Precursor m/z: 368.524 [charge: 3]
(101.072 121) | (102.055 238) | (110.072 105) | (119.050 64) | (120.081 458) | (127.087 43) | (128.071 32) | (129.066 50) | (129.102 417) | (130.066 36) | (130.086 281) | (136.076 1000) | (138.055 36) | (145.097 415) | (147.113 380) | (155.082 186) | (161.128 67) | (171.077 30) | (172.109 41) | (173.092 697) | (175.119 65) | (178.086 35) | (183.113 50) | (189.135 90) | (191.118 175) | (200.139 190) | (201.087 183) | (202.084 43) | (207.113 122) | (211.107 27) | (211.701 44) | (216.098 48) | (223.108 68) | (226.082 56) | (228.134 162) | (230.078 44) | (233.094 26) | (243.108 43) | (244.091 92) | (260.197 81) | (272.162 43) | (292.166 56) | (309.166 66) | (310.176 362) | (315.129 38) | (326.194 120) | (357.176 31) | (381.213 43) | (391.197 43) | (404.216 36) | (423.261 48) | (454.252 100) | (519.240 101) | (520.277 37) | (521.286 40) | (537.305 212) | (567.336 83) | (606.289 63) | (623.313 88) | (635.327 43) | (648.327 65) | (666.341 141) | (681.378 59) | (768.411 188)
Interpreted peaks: {"y(1)": 189.135, "y(2)": 326.194, "y(3)": 454.252, "y(4)": 567.336, "y(5)": 681.378, "y(6)": 768.411, "b(2)": 173.092, "y(1)-NH3": 172.109, "y(2)-NH3": 309.166, "b(2)-H2O": 155.082, "a(2)": 145.097, "immonium Q": 101.072, "immonium H": 110.072, "immonium Y": 136.076}
Proposed sequence: TAYSNLQHR(me) (prob. 0.90)
Calculated monoisotopic mass: 1102.5520 Da
Share of listed intensity explained: 39%
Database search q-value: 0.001
Source protein: Cysteine--tRNA ligase (cysS, Q06752)
Protein's organism: Bacillus subtilis

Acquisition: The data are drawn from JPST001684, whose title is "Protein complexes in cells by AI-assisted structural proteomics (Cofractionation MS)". Material from Bacillus subtilis subsp. subtilis str. 168 was analysed. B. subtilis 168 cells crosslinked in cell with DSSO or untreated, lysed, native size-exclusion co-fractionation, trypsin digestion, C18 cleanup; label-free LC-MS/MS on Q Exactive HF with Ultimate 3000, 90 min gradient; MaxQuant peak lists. Sample conditions: strain: 168. Proteolysis was carried out with trypsin.